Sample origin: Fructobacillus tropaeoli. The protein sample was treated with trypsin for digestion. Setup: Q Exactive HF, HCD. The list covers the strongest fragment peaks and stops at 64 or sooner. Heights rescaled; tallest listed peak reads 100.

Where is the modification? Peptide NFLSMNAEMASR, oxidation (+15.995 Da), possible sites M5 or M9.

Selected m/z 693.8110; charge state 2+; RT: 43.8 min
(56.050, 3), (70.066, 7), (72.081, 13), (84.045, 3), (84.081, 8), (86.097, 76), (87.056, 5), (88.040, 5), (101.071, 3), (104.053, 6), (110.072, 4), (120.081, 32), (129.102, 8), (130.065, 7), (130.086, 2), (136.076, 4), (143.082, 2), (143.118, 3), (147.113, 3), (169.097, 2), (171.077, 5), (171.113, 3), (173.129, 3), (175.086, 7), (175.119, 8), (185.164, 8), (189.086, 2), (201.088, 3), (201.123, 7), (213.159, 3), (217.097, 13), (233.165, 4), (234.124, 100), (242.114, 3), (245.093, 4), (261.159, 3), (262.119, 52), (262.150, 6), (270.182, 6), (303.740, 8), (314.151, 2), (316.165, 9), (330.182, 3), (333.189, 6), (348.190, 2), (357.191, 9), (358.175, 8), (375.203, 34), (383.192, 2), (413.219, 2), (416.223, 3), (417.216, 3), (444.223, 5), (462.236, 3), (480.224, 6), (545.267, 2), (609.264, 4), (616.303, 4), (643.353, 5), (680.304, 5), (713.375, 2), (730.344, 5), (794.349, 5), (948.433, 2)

The observation of y4 at 480.224 and y6 at 680.304 is consistent with M9 and inconsistent with M5. Result: site M9, NFLSMNAEM[Oxidation]ASR.

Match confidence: secure, 99%
Marked peaks:
234.124: a2
86.097: imm(L/I)
262.119: b2
375.203: b3
120.081: imm(F)
316.165: y3-NH3
357.191: b3-H2O
175.119: y1
358.175: b3-NH3
201.123: internal-LS
104.053: imm(M)
262.150: y2
333.189: y3
480.224: y4
794.349: y7
444.223: b4-H2O
680.304: y6
730.344: y7-CH4SO
87.056: a1
609.264: y5
616.303: y6-CH4SO
245.093: b2-NH3
233.165: internal-FL-CO
173.129: internal-LS-CO
462.236: b4
330.182: internal-FLS-H2O
416.223: y4-CH4SO
201.088: internal-AE
84.045: imm(E-H2O)
261.159: internal-FL
348.190: internal-FLS
545.267: y5-CH4SO